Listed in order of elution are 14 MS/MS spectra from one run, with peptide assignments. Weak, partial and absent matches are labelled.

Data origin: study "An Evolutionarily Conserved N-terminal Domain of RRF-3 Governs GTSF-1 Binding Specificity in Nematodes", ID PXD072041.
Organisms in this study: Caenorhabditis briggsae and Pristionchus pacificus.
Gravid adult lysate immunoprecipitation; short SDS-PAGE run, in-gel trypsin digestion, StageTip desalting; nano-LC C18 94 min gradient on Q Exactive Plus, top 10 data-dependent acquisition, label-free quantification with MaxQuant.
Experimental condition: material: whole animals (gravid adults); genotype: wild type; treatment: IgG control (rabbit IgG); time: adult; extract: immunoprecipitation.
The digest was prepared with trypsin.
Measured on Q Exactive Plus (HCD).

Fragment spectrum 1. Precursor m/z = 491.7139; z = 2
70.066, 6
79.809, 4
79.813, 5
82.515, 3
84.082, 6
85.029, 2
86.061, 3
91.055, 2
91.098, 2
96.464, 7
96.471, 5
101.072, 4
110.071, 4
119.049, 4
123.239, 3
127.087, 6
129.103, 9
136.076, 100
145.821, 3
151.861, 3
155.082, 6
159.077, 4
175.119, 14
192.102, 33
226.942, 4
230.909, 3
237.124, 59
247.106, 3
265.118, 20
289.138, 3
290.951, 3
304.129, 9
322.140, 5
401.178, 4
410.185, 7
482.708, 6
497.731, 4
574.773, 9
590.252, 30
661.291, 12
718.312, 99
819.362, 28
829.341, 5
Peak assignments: y1 +R = 175.119; y5 = 590.252; y6 +A = 661.291; y7 +G = 718.312; y8 +T = 819.362; y8^2 = 410.185; b2 +YT = 265.118; b3 +G = 322.140; y3-H2O = 401.178; b2-H2O = 247.106; b3-H2O = 304.129; a2 = 237.124; precursor-H2O^2 = 482.708; int(TG) = 159.077; immonium Y = 136.076
Peptide: YTGAGNEDR
Conf.: favoured

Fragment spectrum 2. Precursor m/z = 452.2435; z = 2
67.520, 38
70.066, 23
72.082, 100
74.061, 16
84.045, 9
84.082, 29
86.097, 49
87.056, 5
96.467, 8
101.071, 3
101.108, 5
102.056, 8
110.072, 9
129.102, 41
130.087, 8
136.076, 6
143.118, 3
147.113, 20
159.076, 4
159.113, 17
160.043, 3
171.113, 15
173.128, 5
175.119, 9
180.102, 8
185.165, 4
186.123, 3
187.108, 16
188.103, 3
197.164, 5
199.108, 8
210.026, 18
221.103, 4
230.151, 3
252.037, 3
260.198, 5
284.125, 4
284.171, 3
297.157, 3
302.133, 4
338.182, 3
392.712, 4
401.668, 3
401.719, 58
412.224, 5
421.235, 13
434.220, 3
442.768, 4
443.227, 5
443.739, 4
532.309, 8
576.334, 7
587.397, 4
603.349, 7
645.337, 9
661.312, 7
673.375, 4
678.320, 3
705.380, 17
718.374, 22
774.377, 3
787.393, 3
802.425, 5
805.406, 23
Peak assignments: y1 +K = 147.113; y2 +L = 260.198; y5 +SQT = 576.334; y6 +E = 705.380; y7 +P = 802.425; y7^2 = 401.719; b2 +TP = 199.108; y1-H2O = 129.102; y1-NH3 = 130.087; y7-H2O^2 = 392.712; a1 = 74.061; a2 = 171.113; immonium P = 70.066; immonium E-H2O = 84.045; immonium K-NH3 = 84.082; immonium L/I = 86.097; immonium Q = 101.071; immonium K = 101.108; immonium E = 102.056
Peptide: TPESQTLK
Conf.: favoured

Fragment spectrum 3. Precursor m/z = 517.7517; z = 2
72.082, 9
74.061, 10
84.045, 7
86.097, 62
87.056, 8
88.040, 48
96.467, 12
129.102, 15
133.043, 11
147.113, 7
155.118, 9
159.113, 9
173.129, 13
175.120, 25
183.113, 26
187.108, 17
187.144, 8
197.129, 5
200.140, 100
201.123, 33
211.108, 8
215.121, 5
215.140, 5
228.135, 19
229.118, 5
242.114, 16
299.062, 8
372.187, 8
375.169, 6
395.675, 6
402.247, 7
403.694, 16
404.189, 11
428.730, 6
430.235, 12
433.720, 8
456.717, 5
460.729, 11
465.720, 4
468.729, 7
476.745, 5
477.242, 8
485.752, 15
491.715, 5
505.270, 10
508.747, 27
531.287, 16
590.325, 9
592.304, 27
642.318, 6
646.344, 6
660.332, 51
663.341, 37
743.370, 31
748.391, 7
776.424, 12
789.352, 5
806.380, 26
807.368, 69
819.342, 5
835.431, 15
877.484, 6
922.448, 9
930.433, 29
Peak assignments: y1 +R = 175.120; y3 +QV = 402.247; y4 +E = 531.287; y5 +E = 660.332; y6 +M(+15.99) = 807.368; y6^2 = 404.189; y7^2 +L = 460.729; b2 +NL = 228.135; b3 +M(+15.99) = 375.169; y5-H2O = 642.318; y6-CH4SO = 743.370; y6-H2O = 789.352; y6-CH4SO^2 = 372.187; y6-NH3^2 = 395.675; y7-CH4SO^2 = 428.730; b2-NH3 = 211.108; a1 = 87.056; a2 = 200.140; precursor-CH4SO^2 = 485.752; precursor-H2O^2 = 508.747; immonium V = 72.082; immonium E-H2O = 84.045; immonium L/I = 86.097
Peptide: NLM(+15.99)EEQVR
Conf.: probable
Chemical formula: C41H71N13O16S
Theoretical neutral mass: 1033.4862 Da
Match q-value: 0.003
Order taken from the database: Q6-V7

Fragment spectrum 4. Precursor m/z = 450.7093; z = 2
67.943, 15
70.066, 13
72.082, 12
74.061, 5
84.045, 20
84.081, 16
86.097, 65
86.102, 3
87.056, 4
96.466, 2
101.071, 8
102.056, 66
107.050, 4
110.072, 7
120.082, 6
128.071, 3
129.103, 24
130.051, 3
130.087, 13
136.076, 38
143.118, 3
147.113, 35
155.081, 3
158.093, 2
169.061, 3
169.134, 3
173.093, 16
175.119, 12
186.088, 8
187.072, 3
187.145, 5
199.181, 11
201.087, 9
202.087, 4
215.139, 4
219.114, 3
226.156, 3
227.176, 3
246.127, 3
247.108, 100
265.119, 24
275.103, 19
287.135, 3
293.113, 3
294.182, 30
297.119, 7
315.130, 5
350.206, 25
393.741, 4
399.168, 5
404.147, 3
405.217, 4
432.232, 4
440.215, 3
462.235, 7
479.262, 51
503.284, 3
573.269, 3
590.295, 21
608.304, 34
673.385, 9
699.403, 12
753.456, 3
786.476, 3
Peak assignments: y1 +K = 147.113; y2 +F = 294.182; y4 +GQ = 479.262; y5 +E = 608.304; b2 +EY = 293.113; y1-H2O = 129.103; y1-NH3 = 130.087; y3-NH3 = 405.217; y4-NH3 = 462.235; y5-H2O = 590.295; b2-H2O = 275.103; b3-H2O = 404.147; a1 = 102.056; a2 = 265.119; int(GQ-CO) = 158.093; int(EG-H2O) = 169.061; int(GQ) = 186.088; int(EG) = 187.072; int(EGQ-H2O) = 297.119; int(EGQ) = 315.130; immonium E-H2O = 84.045; immonium K-NH3 = 84.081; immonium Q = 101.071; immonium F = 120.082; immonium Y = 136.076
Peptide: EYEGQFK
Conf.: uncertain

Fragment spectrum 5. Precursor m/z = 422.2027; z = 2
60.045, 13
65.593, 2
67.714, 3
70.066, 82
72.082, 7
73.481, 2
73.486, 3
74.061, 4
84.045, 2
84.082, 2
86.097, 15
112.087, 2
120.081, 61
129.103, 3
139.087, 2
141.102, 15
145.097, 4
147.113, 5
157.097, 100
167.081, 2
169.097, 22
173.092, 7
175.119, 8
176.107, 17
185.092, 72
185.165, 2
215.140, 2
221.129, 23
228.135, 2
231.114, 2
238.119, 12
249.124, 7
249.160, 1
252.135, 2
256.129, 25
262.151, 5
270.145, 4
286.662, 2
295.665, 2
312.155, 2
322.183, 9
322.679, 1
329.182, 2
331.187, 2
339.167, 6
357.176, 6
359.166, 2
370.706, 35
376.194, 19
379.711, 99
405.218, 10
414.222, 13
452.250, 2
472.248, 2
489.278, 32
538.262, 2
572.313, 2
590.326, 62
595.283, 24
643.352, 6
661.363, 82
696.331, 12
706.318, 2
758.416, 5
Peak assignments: y1 +R = 175.119; y4 +SEF = 538.262; y5 +G = 595.283; y6 +T = 696.331; b2 +FT = 249.124; b2-H2O = 231.114; a2 = 221.129; immonium S = 60.045; immonium T = 74.061; immonium E-H2O = 84.045; immonium R-NH3 = 112.087; immonium F = 120.081
Peptide: FTGSEFR
Conf.: probable
Chemical formula: C38H54N10O12
Theoretical neutral mass: 842.3923 Da
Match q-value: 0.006
Order taken from the database: S4-F6

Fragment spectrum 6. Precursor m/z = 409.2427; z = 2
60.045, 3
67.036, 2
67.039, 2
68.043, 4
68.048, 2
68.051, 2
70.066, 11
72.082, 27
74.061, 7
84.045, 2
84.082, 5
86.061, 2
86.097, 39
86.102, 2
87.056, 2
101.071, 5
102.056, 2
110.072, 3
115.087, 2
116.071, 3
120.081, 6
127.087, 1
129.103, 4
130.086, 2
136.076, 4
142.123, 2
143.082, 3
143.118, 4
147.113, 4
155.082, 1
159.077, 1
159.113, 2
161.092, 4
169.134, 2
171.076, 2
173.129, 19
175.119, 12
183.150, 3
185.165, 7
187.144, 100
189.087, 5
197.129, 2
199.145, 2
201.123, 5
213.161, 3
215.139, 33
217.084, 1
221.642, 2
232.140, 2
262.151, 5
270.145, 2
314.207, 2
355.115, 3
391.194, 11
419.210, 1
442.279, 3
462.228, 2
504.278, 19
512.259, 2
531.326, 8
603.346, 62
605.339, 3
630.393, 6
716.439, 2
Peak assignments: y1 +R = 175.119; y3 +SE = 391.194; y4 +I = 504.278; y5 +V = 603.346; b2 +TI = 215.139; b3 +V = 314.207; b2-H2O = 197.129; a1 = 74.061; a2 = 187.144; int(IS-CO) = 173.129; int(IV-CO) = 185.165; int(SE-CO) = 189.087; int(IS) = 201.123; int(IV) = 213.161; int(SE) = 217.084; immonium S = 60.045; immonium V = 72.082; immonium E-H2O = 84.045; immonium L/I = 86.097; immonium E = 102.056
Peptide: TIVISER
Conf.: favoured

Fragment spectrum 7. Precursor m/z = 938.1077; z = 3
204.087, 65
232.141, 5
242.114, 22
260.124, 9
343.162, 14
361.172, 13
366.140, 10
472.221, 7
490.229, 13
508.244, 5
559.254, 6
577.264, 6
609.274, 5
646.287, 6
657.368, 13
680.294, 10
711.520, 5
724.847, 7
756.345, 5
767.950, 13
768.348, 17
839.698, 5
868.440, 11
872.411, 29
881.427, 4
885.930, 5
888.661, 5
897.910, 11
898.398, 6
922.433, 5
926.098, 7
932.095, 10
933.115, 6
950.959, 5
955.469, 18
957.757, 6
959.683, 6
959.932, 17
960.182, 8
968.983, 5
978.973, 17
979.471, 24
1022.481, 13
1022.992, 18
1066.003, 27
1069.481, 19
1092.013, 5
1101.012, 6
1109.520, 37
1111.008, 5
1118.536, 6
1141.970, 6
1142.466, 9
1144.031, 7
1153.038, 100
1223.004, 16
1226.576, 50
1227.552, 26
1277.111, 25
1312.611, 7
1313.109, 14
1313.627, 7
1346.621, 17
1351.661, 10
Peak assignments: none
Peptide: unassigned

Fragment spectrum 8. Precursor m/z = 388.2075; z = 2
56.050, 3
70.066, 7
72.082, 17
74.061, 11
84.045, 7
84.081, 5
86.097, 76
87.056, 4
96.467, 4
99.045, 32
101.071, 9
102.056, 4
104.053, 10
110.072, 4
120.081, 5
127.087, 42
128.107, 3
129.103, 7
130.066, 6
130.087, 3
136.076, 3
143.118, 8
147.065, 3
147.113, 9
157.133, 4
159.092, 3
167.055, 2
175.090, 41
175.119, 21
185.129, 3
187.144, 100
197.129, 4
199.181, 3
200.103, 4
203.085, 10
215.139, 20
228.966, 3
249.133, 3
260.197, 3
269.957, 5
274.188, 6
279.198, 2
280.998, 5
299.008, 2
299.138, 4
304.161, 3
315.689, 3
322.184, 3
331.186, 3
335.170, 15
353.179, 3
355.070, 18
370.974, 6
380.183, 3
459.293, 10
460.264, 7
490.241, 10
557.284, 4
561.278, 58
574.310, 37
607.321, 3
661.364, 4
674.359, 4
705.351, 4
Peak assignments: none
Peptide: no reliable match

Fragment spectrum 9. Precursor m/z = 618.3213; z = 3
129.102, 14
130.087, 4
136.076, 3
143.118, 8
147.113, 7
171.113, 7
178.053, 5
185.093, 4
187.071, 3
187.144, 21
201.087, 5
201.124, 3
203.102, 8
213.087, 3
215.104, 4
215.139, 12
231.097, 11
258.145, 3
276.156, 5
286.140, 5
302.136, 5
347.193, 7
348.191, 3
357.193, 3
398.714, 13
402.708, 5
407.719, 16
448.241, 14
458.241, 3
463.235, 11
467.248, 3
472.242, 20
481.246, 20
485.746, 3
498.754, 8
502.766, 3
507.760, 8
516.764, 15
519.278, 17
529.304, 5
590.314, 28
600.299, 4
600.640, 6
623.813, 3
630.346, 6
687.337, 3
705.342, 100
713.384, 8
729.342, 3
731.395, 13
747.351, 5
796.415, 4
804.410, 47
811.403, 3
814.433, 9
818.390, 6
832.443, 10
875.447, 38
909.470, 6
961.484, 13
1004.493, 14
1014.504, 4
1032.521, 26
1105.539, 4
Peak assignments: none
Peptide: not identified

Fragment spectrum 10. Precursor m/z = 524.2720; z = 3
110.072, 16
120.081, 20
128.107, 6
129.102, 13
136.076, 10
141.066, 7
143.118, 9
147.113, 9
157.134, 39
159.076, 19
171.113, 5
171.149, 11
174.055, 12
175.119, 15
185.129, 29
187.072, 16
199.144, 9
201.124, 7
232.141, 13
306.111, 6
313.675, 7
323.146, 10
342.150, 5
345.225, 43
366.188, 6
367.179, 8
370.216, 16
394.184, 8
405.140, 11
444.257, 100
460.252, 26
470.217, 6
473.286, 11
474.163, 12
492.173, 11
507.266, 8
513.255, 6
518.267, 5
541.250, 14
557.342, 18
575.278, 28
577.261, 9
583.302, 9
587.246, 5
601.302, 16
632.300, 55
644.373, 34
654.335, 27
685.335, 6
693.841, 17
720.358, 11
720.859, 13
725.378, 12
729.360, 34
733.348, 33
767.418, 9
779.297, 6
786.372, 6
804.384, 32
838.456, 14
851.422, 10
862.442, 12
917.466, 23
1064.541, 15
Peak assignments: none
Peptide: no confident match

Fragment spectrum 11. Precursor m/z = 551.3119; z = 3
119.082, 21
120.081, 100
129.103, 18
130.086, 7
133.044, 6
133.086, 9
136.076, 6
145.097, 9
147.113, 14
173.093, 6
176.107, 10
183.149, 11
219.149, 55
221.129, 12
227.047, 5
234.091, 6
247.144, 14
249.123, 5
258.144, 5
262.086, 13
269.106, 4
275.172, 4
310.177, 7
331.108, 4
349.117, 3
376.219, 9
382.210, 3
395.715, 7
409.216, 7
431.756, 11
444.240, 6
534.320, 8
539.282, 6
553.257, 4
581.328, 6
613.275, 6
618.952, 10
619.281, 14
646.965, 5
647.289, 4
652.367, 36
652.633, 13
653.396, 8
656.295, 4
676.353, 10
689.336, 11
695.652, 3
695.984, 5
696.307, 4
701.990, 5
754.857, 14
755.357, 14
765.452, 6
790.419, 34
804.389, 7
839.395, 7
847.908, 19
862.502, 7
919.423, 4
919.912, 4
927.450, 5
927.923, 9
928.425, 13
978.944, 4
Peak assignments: y1 +K = 147.113; y2 +Y = 310.177; y5 +TAV = 581.328; y6 +A = 652.367; y7 +I = 765.452; y8 +P = 862.502; y8^2 = 431.756; b2 +TA = 173.093; b4 +VH = 409.216; b8 = 790.419; b8^2 = 395.715; b9^2 +P = 444.240; y1-H2O = 129.103; y1-NH3 = 130.086; a2 = 145.097; int(PGLN) = 382.210; immonium Y = 136.076
Peptide: TAVHPGLNPIATAVYK
Conf.: secure
Chemical formula: C76H122N20O21
Theoretical neutral mass: 1650.9093 Da
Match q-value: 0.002
Order taken from the database: T1-A2, V3-H4, P5-N8, T12-V14

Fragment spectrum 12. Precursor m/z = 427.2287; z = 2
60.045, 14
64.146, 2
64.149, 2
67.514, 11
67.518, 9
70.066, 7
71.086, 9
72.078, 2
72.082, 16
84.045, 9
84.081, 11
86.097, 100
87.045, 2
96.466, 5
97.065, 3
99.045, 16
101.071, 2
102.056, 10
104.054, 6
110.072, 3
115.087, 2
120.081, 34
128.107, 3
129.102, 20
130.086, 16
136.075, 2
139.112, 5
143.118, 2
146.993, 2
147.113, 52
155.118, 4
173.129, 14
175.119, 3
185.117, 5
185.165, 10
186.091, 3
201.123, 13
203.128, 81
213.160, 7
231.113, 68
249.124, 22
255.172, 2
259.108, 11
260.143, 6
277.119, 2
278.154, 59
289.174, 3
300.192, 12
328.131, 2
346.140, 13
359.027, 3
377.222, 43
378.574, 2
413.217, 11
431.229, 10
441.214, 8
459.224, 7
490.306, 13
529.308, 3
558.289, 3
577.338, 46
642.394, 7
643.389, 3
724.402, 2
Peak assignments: y1 +K = 147.113; y2 +M = 278.154; y3 +V = 377.222; y4 +L = 490.306; y5 +S = 577.338; y5^2 = 289.174; y6 +F = 724.402; b2 +EF = 277.119; y1-H2O = 129.102; y1-NH3 = 130.086; y2-H2O = 260.143; b2-H2O = 259.108; b3-H2O = 346.140; b4-H2O = 459.224; b5-H2O = 558.289; a1 = 102.056; a2 = 249.124; int(SL-CO) = 173.129; int(LV-CO) = 185.165; int(SL) = 201.123; int(LV) = 213.160; int(SLV) = 300.192; int(SLVM) = 431.229; immonium S = 60.045; immonium V = 72.082; immonium E-H2O = 84.045; immonium K-NH3 = 84.081; immonium L/I = 86.097; immonium M = 104.054; immonium F = 120.081
Peptide: EFSLVMK
Conf.: secure
Chemical formula: C39H64N8O11S
Theoretical neutral mass: 852.4415 Da
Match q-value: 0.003
Order taken from the database: none

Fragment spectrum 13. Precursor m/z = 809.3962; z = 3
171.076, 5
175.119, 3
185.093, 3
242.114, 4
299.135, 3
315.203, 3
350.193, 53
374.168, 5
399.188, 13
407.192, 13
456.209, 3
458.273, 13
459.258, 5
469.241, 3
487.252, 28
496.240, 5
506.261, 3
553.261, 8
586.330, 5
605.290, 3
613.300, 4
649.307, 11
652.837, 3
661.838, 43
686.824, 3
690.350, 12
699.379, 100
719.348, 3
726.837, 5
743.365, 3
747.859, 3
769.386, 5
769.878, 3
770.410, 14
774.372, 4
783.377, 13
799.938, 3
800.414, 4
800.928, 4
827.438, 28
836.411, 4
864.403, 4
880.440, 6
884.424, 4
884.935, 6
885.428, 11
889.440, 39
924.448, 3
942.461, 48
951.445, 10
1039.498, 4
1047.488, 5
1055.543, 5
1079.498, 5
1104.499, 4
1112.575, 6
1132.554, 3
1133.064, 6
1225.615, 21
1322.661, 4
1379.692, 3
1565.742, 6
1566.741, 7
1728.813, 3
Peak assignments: none
Peptide: no reliable match

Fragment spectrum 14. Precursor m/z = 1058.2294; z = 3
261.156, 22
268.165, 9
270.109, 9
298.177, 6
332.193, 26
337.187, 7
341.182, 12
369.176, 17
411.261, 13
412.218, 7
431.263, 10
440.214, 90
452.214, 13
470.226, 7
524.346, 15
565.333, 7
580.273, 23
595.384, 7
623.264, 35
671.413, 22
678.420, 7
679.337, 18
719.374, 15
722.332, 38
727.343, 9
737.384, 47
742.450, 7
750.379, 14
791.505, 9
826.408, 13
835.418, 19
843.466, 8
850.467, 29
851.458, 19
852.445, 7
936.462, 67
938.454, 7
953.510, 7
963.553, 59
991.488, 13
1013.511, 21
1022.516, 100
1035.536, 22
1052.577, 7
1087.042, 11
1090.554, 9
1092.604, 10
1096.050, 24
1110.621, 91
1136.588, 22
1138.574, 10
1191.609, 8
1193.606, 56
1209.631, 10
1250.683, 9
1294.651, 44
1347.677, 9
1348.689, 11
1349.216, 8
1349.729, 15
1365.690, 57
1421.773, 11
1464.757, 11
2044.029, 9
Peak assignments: none
Peptide: unidentified